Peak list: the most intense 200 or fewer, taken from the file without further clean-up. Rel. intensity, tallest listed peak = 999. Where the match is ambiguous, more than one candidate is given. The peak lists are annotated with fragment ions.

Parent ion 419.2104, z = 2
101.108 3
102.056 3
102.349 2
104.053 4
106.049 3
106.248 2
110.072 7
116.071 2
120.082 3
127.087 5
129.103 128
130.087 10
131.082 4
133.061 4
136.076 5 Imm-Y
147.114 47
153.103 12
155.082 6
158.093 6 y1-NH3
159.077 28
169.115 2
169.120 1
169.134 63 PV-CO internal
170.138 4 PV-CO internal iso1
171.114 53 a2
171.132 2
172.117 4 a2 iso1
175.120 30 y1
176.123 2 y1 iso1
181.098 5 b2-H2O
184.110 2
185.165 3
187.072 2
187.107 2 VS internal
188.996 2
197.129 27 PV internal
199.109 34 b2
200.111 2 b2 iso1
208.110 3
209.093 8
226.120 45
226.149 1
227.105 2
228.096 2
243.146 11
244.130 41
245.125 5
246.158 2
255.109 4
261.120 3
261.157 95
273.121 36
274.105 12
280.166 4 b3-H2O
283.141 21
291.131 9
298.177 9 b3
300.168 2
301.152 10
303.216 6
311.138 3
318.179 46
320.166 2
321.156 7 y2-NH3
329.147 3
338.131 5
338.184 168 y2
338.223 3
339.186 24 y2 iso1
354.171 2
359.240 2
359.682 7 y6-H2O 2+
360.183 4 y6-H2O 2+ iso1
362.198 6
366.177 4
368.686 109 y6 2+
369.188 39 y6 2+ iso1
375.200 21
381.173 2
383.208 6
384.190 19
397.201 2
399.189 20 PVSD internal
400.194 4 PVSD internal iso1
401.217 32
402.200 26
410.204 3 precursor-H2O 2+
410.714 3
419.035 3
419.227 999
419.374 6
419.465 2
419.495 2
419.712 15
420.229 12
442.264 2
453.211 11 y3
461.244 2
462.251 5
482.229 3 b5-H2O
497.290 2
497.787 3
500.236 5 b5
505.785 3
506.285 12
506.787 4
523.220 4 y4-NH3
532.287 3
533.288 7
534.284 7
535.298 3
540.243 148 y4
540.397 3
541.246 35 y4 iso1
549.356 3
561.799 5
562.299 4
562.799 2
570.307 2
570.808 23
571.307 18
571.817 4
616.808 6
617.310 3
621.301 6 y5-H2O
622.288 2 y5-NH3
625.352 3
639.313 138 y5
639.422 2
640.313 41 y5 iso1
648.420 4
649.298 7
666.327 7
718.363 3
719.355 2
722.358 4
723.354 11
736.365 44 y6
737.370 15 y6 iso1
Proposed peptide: TPVSDYR (0.99)
Calculated monoisotopic mass: 836.4028 Da; Explained intensity: 35%; Cleavages seen: 6 of 6; Protein: DNA gyrase subunit A (gyrA, A0A1M6D0Y0); Location: 722-728; Observed mass: 836.406 Da

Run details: Derived from Desulfofundulus sp. TPOSR. Conditions of this sample: strain: TPOSR (DSM 110707); genome: GCF_011393055.1; material: cells; treatment: lactate (20 mM) as electron donor; time: mid-exponential phase. The protein sample was treated with trypsin for digestion. The spectra come from Orbitrap Exploris 480, and fragmentation was by HCD.